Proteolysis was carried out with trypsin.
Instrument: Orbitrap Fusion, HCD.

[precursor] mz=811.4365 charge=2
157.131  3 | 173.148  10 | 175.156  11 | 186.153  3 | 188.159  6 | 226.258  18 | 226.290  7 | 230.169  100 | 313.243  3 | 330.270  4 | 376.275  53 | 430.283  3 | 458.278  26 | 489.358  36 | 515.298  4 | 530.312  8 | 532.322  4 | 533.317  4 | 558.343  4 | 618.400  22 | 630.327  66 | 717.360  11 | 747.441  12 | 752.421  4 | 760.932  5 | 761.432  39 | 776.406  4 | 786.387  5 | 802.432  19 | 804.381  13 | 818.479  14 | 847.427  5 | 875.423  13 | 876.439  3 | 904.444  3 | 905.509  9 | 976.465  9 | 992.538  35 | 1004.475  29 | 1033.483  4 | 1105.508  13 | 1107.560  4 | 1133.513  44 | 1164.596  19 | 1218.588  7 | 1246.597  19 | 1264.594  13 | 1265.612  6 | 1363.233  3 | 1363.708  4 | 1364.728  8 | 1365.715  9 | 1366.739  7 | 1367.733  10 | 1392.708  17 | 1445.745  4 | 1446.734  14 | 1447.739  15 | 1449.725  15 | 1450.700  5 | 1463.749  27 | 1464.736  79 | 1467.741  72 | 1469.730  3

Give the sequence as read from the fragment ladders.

The precursor m/z of 811.4365 at charge 2+ translates to a neutral mass of 1620.858 Da.

y ions: C-terminus first, starting mass water plus a proton (19.018):
y1 376.275: +357.257 = K(+229.16)
y2 489.358: +113.083 = L/I
y3 618.400: +129.042 = E
y4 747.441: +129.041 = E
y5 818.479: +71.038 = A
y6 905.509: +87.030 = S
y7 992.538: +87.029 = S
y8 1107.560: +115.022 = D
y9 1164.596: +57.036 = G
Last y ion to MH+: 457.27 = a gap that may be D + L/I, or E + V, or M + P, after taking off the terminal +229.16 (this step gives no order)

Starting from a proton (1.007), the b series reads from the N-terminus:
b ion 458.278: +457.271 = a gap that may be D + L/I, or E + V, or M + P, after taking off the terminal +229.16 (this step gives no order)
b ion 515.298: +57.020 = G
b ion 630.327: +115.029 = D
b ion 717.360: +87.033 = S
b ion 804.381: +87.021 = S
b ion 875.423: +71.042 = A
b ion 1004.475: +129.052 = E
b ion 1133.513: +129.038 = E
b ion 1246.597: +113.084 = L/I
What is left from the last b ion to MH+ less water: 357.26 = K(+229.16)

From these steps alone: <gap 457.271>GDSSAEELK(tmt). Any L could be I.

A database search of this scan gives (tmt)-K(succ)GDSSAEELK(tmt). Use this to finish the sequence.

(tmt)-K(succ) weighs 457.274, for the gap of 457.271.
The whole peptide comes to 1620.861 Da, against 1620.858 measured.

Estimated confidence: highly likely, 90%
Assigned peaks: tag ion at 230.169; y1 at 376.275; a1 at 430.283; b1 at 458.278; y2 at 489.358; b2 at 515.298; y3 at 618.400; b3 at 630.327; b4 at 717.360; y4 at 747.441; b5-18 at 786.387; precursor-18(2+) at 802.432; b5 at 804.381; y5 at 818.479; a6 at 847.427; b6 at 875.423; y6 at 905.509; y7 at 992.538; b7 at 1004.475; y8 at 1107.560; b8 at 1133.513; y9 at 1164.596; b9 at 1246.597